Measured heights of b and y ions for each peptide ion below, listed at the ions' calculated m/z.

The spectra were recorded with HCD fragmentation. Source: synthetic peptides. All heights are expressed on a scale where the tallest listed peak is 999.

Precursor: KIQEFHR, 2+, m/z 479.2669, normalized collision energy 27
175.119 210 y1
242.186 90 b2
312.178 40 y2
358.677 70 y5 2+
370.245 30 b3
415.219 130 y6 2+
459.246 110 y3
499.287 10 b4
588.289 190 y4
646.356 10 b5
716.347 999 y5
783.415 100 b6
829.432 500 y6

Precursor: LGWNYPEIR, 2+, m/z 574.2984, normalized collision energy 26
171.113 60 b2
175.119 60 y1
288.203 130 y2
339.184 10 y5 2+
357.192 100 b3
417.246 30 y3
471.235 100 b4
489.246 200 y7 2+
514.298 999 y4
517.756 20 y8 2+
634.298 100 b5
677.362 410 y5
791.405 559 y6
977.484 80 y7
1034.505 270 y8

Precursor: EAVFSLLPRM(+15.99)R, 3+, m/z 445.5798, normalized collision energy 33
175.119 97 y1
201.087 145 b2
288.158 64 y4 2+
344.700 64 y5 2+
401.242 161 y6 2+
444.758 822 y7 2+
518.292 999 y8 2+
567.826 226 y9 2+
575.308 48 y4
603.345 64 y10 2+

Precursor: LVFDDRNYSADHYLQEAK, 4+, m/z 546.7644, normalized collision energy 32
147.113 203 y1
213.160 270 b2
218.150 405 y2
347.193 40 y3
444.732 203 y7 2+
475.251 67 y4
502.246 40 y8 2+
532.258 27 y13 3+
537.764 27 y9 2+
570.601 310 y14 3+
581.280 40 y10 2+
588.335 189 y5
608.943 95 y15 3+
657.966 999 y16 3+
690.989 297 y17 3+
751.398 270 y6
798.857 27 b13 2+
855.398 27 y14 2+
912.911 40 y15 2+
986.445 40 y16 2+
1003.484 40 y8

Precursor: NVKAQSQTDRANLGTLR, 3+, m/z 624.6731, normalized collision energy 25
175.119 30 y1
214.119 140 b2
342.214 20 b3
413.251 60 b4
446.272 10 y4
450.772 80 y8 2+
508.286 20 y9 2+
541.309 20 b5
558.810 20 y10 2+
600.310 10 b11 2+
622.839 40 y11 2+
666.355 200 y12 2+
730.384 290 y13 2+
744.436 10 y7
765.903 999 y14 2+
829.950 989 y15 2+
879.484 20 y16 2+

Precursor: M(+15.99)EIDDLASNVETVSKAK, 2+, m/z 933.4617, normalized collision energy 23
218.150 278 y2
277.085 389 b2
390.169 666 b3
433.277 500 y4
505.196 500 b4
532.345 111 y5
620.223 611 b5
633.393 278 y6
733.307 389 b6
762.436 333 y7
795.423 611 y15 2+
804.344 333 b7
861.504 111 y8
891.376 111 b8
975.547 278 y9
1062.579 999 y10
1104.488 278 b10
1133.616 833 y11
1233.530 111 b11
1246.700 444 y12
1361.727 278 y13
1476.754 444 y14

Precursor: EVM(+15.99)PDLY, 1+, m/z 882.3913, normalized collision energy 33
182.081 125 y1
229.118 464 b2
295.165 357 y2
376.154 428 b3
473.206 196 b4
507.245 999 y4
654.280 89 y5
701.317 54 b6

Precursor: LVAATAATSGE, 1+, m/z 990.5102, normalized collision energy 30
213.160 350 b2
284.197 769 b3
292.114 200 y3
355.234 460 b4
393.162 250 y4
456.282 659 b5
464.199 120 y5
527.319 999 b6
535.236 230 y6
598.356 380 b7

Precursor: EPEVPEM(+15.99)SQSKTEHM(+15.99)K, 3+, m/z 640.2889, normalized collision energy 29
227.103 30 b2
294.148 30 y2
431.207 20 y3
619.779 40 y10 2+
661.297 20 y5
684.300 40 y11 2+
732.827 999 y12 2+
782.361 40 y13 2+
846.882 30 y14 2+
876.424 10 y7
1091.515 10 y9

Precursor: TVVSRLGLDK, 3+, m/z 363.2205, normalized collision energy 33
147.113 729 y1
201.123 330 b2
262.140 450 y2
351.219 20 y6 2+
357.219 20 b7 2+
375.224 30 y3
394.735 340 y7 2+
432.245 80 y4
444.269 999 y8 2+
493.803 80 y9 2+
545.329 70 y5
701.430 40 y6
788.462 390 y7
887.531 70 y8

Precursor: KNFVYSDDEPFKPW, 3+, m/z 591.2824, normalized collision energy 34
205.097 90 y1
243.145 80 b2
302.150 999 y2
337.687 759 y5 2+
370.192 10 b6 2+
390.214 90 b3
430.245 200 y3
489.282 290 b4
577.313 120 y4
652.345 150 b5
674.366 380 y5
739.377 30 b6
803.409 10 y6
854.404 70 b7
918.436 10 y7
969.431 170 b8
1098.474 40 b9

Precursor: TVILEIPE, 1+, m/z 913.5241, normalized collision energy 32
201.123 440 b2
245.113 599 y2
314.207 999 b3
358.197 250 y3
427.292 559 b4
556.334 679 b5

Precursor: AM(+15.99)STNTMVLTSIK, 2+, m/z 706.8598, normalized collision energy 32
147.113 120 y1
219.080 589 b2
260.197 60 y2
306.112 130 b3
347.229 190 y3
407.159 20 b4
448.277 320 y4
521.202 10 b5
561.361 320 y5
660.429 240 y6
671.341 30 y12 2+
791.470 260 y7
892.517 300 y8
1006.560 340 y9
1107.608 230 y10
1194.640 999 y11

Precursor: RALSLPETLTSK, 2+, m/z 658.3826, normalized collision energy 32
147.113 450 y1
228.146 20 b2
234.145 999 y2
319.703 70 b6 2+
335.193 819 y3
341.230 50 b3
384.224 60 b7 2+
428.262 80 b4
434.748 250 b8 2+
448.277 150 y4
491.290 40 b9 2+
541.346 819 b5
541.814 190 b10 2+
549.324 240 y5
638.398 20 b6
678.367 20 y6
767.441 659 b7
775.420 250 y7
868.489 649 b8
888.504 20 y8
975.536 30 y9
981.573 519 b9
1082.620 380 b10
1088.620 20 y10
1159.657 40 y11
1169.652 190 b11